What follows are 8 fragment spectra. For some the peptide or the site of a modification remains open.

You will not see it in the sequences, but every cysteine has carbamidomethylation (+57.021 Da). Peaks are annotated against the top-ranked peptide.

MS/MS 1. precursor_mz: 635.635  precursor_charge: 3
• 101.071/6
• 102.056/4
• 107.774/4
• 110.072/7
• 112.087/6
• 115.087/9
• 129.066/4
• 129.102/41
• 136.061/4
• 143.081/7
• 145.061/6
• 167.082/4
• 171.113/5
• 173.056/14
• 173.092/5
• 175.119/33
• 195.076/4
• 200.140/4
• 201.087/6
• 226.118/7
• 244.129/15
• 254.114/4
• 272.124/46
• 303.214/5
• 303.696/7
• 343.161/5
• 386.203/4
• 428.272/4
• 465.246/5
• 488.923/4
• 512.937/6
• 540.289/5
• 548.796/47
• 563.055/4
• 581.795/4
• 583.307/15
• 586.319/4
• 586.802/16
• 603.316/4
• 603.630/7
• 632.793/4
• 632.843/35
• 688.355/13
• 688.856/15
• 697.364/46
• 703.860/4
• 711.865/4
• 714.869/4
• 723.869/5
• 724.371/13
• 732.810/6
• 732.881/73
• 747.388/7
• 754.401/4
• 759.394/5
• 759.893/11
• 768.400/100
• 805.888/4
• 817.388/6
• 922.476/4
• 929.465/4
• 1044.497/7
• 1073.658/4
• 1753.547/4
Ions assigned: nothing assigned
Likeliest peptide: no confident match

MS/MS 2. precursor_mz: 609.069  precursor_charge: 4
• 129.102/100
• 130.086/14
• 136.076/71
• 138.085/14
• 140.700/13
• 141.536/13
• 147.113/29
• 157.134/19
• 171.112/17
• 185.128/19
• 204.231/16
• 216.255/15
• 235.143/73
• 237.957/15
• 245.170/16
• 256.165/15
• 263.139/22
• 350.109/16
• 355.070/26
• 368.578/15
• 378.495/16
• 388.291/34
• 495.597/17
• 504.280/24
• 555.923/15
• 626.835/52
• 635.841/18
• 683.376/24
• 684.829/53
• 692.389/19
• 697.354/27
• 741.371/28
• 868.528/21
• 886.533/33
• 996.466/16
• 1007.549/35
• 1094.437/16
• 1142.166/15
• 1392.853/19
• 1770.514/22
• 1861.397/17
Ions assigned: nothing assigned
Likeliest peptide: unassigned

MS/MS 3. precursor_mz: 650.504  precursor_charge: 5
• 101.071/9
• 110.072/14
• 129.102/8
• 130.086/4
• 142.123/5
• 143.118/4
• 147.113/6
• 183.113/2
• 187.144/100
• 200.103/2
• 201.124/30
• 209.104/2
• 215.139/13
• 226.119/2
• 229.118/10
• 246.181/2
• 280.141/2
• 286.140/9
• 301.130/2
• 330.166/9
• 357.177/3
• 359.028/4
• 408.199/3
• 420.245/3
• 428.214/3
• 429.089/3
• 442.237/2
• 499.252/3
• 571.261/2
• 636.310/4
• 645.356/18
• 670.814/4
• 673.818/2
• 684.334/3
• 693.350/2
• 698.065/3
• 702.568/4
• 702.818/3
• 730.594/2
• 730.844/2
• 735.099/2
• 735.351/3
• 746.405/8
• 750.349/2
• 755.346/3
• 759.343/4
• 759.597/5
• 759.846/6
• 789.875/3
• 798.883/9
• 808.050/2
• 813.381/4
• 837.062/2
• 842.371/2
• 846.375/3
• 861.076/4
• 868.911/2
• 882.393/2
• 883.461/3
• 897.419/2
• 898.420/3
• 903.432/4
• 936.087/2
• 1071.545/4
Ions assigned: nothing assigned
Likeliest peptide: not identified

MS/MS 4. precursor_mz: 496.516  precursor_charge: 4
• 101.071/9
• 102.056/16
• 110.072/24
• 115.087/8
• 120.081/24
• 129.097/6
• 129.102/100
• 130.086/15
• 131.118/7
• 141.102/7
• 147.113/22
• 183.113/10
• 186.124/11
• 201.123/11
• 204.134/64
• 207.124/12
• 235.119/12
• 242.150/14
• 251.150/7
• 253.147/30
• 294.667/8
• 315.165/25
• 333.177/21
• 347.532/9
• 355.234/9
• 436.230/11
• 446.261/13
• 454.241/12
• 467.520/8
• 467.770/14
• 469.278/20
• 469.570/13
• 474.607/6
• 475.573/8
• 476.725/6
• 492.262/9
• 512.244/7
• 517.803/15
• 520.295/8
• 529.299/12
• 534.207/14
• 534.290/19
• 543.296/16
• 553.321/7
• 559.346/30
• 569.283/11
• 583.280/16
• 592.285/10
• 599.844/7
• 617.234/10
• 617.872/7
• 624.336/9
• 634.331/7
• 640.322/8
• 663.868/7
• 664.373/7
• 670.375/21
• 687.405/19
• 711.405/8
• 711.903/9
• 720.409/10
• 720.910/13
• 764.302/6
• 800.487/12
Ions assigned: 147.113 (y1 +K); 204.134 (y2 +G); 333.177 (y3 +E); 446.261 (y4 +I); 559.346 (y5 +L); 687.405 (y6 +Q); 800.487 (y7 +L); 469.278 (y8 2+ +H); 517.803 (y9 2+ +P); 553.321 (y10 2+ +A); 592.285 (b10 2+); 475.573 (b12 3+ +LQ); 129.102 (y1-H2O); 130.086 (y1-NH3); 186.124 (y2-H2O); 315.165 (y3-H2O); 670.375 (y6-NH3); 454.241 (b4-H3PO4); 534.207 (b4-H2O); 543.296 (b10-H3PO4 2+); 583.280 (b10-H2O 2+); 599.844 (b11-H3PO4 2+); 663.868 (b12-H3PO4 2+); 720.409 (b13-H3PO4 2+); 102.056 (a1); 201.123 (a2); 492.262 (precursor-NH3 4+); 207.124 (PH-CO internal); 235.119 (PH internal); 242.150 (LQ internal); 251.150 (HL internal); 355.234 (LQL internal); 101.071 (immonium Q); 110.072 (immonium H); 664.373 (b12-H3PO4 2+ isotope); 720.910 (b13-H3PO4 2+ isotope)
Likeliest peptide: EVRS(+79.97)PTKAPHLQLIEGK
Confidence in the match: highly likely, 95%
Modifications: phosphorylation on S4; Calculated mass: 1982.0350 Da; Share of listed intensity explained: 69%; Backbone bonds with an ion: 10 of 16

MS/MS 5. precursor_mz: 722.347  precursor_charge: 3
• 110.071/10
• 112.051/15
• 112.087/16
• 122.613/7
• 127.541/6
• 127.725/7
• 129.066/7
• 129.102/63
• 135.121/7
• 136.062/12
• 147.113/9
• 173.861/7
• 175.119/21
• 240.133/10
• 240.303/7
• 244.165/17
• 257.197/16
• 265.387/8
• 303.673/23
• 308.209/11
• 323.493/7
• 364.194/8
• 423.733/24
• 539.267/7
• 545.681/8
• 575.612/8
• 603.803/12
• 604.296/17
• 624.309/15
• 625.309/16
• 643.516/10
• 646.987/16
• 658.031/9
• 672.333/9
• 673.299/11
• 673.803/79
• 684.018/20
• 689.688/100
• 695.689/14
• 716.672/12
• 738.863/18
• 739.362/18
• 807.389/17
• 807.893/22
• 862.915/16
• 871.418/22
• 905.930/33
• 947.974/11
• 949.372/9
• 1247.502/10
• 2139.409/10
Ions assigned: nothing assigned
Likeliest peptide: no reliable match

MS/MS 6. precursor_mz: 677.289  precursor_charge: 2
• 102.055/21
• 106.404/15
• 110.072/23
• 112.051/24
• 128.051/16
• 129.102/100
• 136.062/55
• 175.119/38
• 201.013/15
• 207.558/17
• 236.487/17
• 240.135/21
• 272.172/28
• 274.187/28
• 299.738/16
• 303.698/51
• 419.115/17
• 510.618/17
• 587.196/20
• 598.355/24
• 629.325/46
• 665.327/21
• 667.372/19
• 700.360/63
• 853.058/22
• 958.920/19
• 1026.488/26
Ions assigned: 175.119 (y1 +R); 274.187 (y2 +V); 629.325 (y5 +PEE); 700.360 (y6 +A); 1026.488 (y9-H3PO4); 102.055 (immonium E)
Likeliest peptide: QTT(+79.97)QDAPEEVR
Confidence in the match: highly likely, 85%
Competing matches: QT(+79.97)TQDAPEEVR (less likely, 15%)
Modifications: phosphorylation on T3; Calculated mass: 1352.5609 Da; Share of listed intensity explained: 29%; Backbone bonds with an ion: 4 of 10

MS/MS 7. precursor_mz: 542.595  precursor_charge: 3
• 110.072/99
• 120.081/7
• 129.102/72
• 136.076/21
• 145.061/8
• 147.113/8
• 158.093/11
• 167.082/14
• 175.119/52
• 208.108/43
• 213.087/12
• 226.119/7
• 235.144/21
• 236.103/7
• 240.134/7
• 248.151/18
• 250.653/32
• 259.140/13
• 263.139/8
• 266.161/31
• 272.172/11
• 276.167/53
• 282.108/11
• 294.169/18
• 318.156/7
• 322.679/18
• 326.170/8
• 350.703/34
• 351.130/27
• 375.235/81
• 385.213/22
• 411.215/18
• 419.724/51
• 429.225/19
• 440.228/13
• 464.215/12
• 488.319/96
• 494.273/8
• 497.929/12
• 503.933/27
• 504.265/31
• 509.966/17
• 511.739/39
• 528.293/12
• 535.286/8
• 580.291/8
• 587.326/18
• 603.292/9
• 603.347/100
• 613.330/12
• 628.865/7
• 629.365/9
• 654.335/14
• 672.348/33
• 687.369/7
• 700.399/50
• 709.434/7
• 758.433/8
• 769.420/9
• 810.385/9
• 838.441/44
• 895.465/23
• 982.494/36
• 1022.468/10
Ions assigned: 175.119 (y1 +R); 276.167 (y2 +T); 375.235 (y3 +V); 488.319 (y4 +L); 603.347 (y5 +D); 700.399 (y6 +P); 350.703 (y6 2+); 266.161 (b2 +HK); 429.225 (b3 +Y); 528.293 (b4 +V); 672.348 (b6 +SG); 158.093 (y1-NH3); 259.140 (y2-NH3); 769.420 (y7-H3PO4); 385.213 (y7-H3PO4 2+); 248.151 (b2-H2O); 411.215 (b3-H2O); 654.335 (b6-H2O); 145.061 (SG internal); 213.087 (PD internal); 235.144 (YV-CO internal); 263.139 (YV internal); 326.170 (PDL internal); 110.072 (immonium H); 136.076 (immonium Y)
Likeliest peptide: HKYVSGSS(+79.97)PDLVTR
Confidence in the match: highly likely, 90%
Competing matches: HKYVSGS(+79.97)SPDLVTR (less likely, 5%)
Modifications: phosphorylation on S8; Calculated mass: 1624.7610 Da; Share of listed intensity explained: 54%; Backbone bonds with an ion: 10 of 13

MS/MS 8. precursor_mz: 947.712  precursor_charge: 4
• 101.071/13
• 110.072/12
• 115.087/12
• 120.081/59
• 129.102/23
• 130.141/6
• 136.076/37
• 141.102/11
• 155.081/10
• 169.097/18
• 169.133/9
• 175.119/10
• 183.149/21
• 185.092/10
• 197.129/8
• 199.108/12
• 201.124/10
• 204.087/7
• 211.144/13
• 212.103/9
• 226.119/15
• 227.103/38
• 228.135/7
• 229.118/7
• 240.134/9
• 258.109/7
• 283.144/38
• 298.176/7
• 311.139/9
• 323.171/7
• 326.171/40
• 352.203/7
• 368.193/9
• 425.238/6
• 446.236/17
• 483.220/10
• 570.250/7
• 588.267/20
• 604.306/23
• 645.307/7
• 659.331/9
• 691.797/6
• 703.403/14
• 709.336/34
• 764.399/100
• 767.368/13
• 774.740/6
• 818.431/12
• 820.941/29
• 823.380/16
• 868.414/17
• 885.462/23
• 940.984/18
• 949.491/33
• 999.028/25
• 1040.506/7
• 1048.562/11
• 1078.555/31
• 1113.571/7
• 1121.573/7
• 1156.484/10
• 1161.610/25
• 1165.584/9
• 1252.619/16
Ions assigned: nothing assigned
Likeliest peptide: none found

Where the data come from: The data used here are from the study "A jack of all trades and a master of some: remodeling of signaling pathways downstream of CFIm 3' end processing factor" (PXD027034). Organism(s): Homo sapiens. For these measurements the instrument was Q Exactive HF.